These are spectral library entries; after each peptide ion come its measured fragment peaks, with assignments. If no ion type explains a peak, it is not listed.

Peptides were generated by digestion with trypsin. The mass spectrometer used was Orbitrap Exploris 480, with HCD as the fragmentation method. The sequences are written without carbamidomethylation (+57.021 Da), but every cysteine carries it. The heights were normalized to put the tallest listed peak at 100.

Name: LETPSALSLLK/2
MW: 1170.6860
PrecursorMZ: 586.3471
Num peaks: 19
129.102 40 y1-H2O
130.086 22 y1-NH3
147.112 41 y1
215.138 78 a2
243.133 100 b2
256.129 8 PSA internal
260.196 7 y2
344.180 10 b3
414.761 42 y8 2+
460.311 15 y4
465.285 8 y9 2+
569.325 8 PSALSL internal
573.399 11 y5
644.436 13 y6
731.462 27 y7
828.515 65 y8
894.487 7 b9-H2O
929.562 31 y9
1058.604 8 y10
Assignment confidence: 99%

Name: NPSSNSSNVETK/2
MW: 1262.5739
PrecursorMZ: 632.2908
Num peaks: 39
129.101 57 y1-H2O
130.085 27 y1-NH3
147.112 67 y1
157.096 19 PS-CO internal
167.081 12 PS-H2O internal
175.070 8 SS internal
184.107 46 a2
185.091 21 PS internal
195.075 70 b2-NH3
202.081 10 SN internal
212.102 77 b2
230.149 18 y2-H2O
248.159 92 y2
281.122 16 b3-H2O
282.107 39 b3-NH3
289.112 7 SSN internal
299.133 11 b3
359.191 43 y3-H2O
368.155 9 b4-H2O
377.201 44 y3
388.181 8 SSNV internal
476.269 28 y4
566.265 10 y11-H2O 2+
566.760 13 y11-NH3 2+
575.270 69 y11 2+
590.311 28 y5
623.286 15 p-H2O 2+
677.344 66 y6
746.360 9 y7-H2O
764.373 80 y7
770.300 9 b8-H2O
861.390 17 y8-NH3
878.416 57 y8
947.432 13 y9-H2O
948.423 16 y9-NH3
965.448 100 y9
1034.468 21 y10-H2O
1035.456 13 y10-NH3
1052.479 99 y10
Assignment confidence: 99%

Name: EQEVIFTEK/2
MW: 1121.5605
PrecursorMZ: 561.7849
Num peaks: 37
120.080 11 imm F
129.102 19 y1-H2O
130.085 10 y1-NH3
147.112 32 y1
185.164 5 VI-CO internal
201.122 10 EV-CO internal
203.101 4 TE-CO internal
213.159 4 VI internal
229.117 10 EV internal
230.114 4 a2
231.095 4 TE internal
231.113 4 FT-H2O internal
233.163 6 IF-CO internal
240.097 100 b2-H2O
249.122 7 FT internal
258.107 18 b2
258.144 20 y2-H2O
261.158 10 IF internal
276.154 26 y2
324.188 3 EVI-H2O internal
342.200 9 EVI internal
344.194 5 IFT-H2O internal
359.189 6 y3-H2O
362.205 5 IFT internal
369.138 64 b3-H2O
377.201 63 y3
468.206 13 b4-H2O
488.259 7 y8-H2O 2+
491.246 4 IFTE internal
506.259 17 y4-H2O
524.269 88 y4
619.340 7 y5-H2O
637.351 71 y5
736.420 33 y6
847.452 11 y7-H2O
865.462 40 y7
976.492 6 y8-NH3
Assignment confidence: 99%

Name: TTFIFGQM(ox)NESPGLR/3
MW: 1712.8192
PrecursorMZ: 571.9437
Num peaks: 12
120.080 100 imm F
175.105 3 a2
175.118 5 y1
185.091 3 b2-H2O
203.100 4 b2
318.179 3 IFG internal
332.159 7 b3-H2O
350.170 3 b3
442.274 13 y4
529.307 13 y5
658.348 4 y6
772.395 6 y7
Assignment confidence: 99%

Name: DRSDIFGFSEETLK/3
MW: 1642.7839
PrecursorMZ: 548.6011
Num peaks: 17
120.080 100 imm F
129.101 16 y1-H2O
130.085 8 y1-NH3
147.112 16 y1
217.078 4 SE internal
260.194 4 y2
361.243 4 y3
447.171 3 SEET internal
474.192 37 b4
490.284 4 y4
587.274 31 b5
619.327 5 y5
706.356 23 y6
734.340 5 b6
791.363 16 b7
853.426 4 y7
910.446 12 y8
Assignment confidence: 99%

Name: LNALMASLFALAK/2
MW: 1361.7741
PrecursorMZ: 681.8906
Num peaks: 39
120.080 3 imm F
129.102 3 y1-H2O
130.085 3 y1-NH3
147.112 7 y1
157.133 7 AL-CO internal
158.092 5 NA-CO internal
185.127 6 AL internal
186.086 10 NA internal
200.138 10 a2
201.122 3 y2-NH3
203.084 2 MA internal
211.106 16 b2-NH3
217.136 4 LM-CO internal
218.148 13 y2
219.112 3 FA internal
228.133 100 b2
245.130 3 LM internal
271.176 3 a3
281.160 6 b3-H2O
282.143 7 b3-NH3
299.170 100 b3
316.168 4 ALM internal
331.232 16 y3
332.194 7 LFA internal
348.190 3 SLF internal
384.260 8 y4-H2O
395.228 5 b4-NH3
402.269 16 y4
412.256 6 b4
419.227 9 ASLF internal
430.210 5 NALM internal
543.295 3 b5
549.336 15 y5
662.422 6 y6
749.450 21 y7
820.488 41 y8
951.527 51 y9
1064.615 16 y10
1135.646 16 y11
Assignment confidence: 99%